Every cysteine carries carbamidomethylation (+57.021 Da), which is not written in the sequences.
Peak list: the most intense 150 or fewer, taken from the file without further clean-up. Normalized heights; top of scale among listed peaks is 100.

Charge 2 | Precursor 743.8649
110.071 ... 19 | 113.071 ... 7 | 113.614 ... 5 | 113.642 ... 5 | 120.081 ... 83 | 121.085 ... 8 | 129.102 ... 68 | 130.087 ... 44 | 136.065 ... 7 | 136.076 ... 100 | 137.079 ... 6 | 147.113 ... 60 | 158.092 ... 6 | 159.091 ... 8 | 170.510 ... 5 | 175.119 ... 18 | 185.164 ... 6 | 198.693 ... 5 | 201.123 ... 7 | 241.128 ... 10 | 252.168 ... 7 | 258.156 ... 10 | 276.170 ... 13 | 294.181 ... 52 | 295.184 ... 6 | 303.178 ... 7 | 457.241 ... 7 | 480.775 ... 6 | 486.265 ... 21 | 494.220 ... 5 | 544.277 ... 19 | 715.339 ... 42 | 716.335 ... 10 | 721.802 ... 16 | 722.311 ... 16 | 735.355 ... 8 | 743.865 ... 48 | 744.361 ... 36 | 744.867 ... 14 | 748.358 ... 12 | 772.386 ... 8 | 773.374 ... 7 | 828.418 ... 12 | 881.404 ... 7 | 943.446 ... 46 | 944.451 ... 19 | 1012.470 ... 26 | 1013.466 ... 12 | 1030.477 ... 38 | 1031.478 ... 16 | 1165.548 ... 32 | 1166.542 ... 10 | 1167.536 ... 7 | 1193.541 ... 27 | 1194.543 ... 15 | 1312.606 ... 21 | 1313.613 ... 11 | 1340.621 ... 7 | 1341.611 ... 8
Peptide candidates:
1. TRLDNDLDSYFK - 99%
Modifications: none; Calculated monoisotopic mass: 1485.7100 Da; Error: +3.5 ppm; Intensity explained: 83%; Protein match: FoP domain-containing protein, putative (PF3D7_0519700, C0H4F1); Species: Plasmodium falciparum; Residues the ladder does not order: T1-R2, L3-D4, N5-D6
Interpreted peaks:
imm(F) 120.081
imm(F) 13C 121.085
y1-18 129.102
y1-17 130.087
imm(Y) 136.076
imm(Y) 13C 137.079
y1 147.113
b2-17 241.128
b2 258.156
y2-18 276.170
y2 294.181
y2 13C 295.184
y3 457.241
b4 486.265
y4 544.277
b6 715.339
prec-17(2+) 735.355
prec(2+) 743.865
prec(2+) 13C 744.361
prec(2+) 13C2 744.867
y6 772.386
b7 828.418
b8 943.446
b8 13C 944.451
b9-18 1012.470
b9-18 13C 1013.466
b9 1030.477
b9 13C 1031.478
a10 1165.548
a10 13C 1166.542
a10 13C2 1167.536
b10 1193.541
b10 13C 1194.543
a11 1312.606
a11 13C 1313.613
b11 1340.621

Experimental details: The sample originates from Plasmodium falciparum 3D7. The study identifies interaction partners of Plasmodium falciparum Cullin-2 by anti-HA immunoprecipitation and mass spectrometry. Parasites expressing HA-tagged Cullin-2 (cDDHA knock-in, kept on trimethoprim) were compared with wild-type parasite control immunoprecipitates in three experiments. Sample conditions: material: asexual blood-stage parasites (saponin-isolated); genotype: PfCullin-2-cDDHA knock-in (HA-tagged); treatment: bait PfCullin-2-HA; extract: anti-HA immunoprecipitate. Proteins were subjected to digestion with trypsin. The instrument was Q Exactive HF, and the fragmentation method was HCD.